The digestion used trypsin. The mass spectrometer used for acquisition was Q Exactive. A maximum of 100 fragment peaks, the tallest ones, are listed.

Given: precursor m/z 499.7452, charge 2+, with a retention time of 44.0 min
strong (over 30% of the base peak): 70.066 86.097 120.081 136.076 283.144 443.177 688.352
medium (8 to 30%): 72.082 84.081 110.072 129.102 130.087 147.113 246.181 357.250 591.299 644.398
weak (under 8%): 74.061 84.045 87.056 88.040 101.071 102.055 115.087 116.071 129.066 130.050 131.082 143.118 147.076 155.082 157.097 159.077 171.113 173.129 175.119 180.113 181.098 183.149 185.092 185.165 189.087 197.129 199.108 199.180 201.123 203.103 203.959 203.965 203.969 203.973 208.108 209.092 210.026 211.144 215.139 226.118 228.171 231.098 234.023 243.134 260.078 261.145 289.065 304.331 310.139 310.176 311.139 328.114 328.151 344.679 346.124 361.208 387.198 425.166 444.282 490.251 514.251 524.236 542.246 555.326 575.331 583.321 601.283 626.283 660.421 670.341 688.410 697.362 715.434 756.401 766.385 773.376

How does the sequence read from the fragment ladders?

The 2+ precursor ion, m/z 499.7452, has neutral mass 997.476 Da.

Beginning at water plus a proton (19.018), read the y ions from the C-terminus:
y1 147.113: +128.095 = K
y2 246.181: +99.068 = V
y3 361.208: +115.027 = D
y4 490.251: +129.043 = E
y5 591.299: +101.048 = T
y6 688.352: +97.053 = P
How far from the last y ion to MH+? 310.13 = maybe F + Y; order not shown

So far the sequence reads <gap 310.13>PTEDVK, with masses in place of the unread parts.

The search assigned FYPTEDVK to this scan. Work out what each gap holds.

- FY: calculated 310.132, observed 310.13
The whole peptide comes to 997.476 Da, against 997.476 measured.

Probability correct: 99%
Peak identities: imm. Y = 136.076; imm. F = 120.081; a2 = 283.144; y6 = 688.352; imm. P = 70.066; internal-PTED = 443.177; y1 = 147.113; y1-H2O = 129.102; y2 = 246.181; imm. K-NH3 = 84.081; imm. V = 72.082; y1-NH3 = 130.087; y5 = 591.299; internal-PTEDV = 542.246; internal-PT = 199.108; imm. E-H2O = 84.045; y3 = 361.208; imm. T = 74.061; internal-PT-CO = 171.113; imm. E = 102.055; y4 = 490.251; b2 = 311.139; internal-TED = 346.124; y6-H2O = 670.341; internal-PTE-H2O = 310.139; internal-PTE = 328.151; internal-PT-H2O = 181.098; internal-TE = 231.098; internal-TE-CO = 203.103; y6²⁺ = 344.679; y2-H2O = 228.171; imm. D = 88.040; internal-TED-H2O = 328.114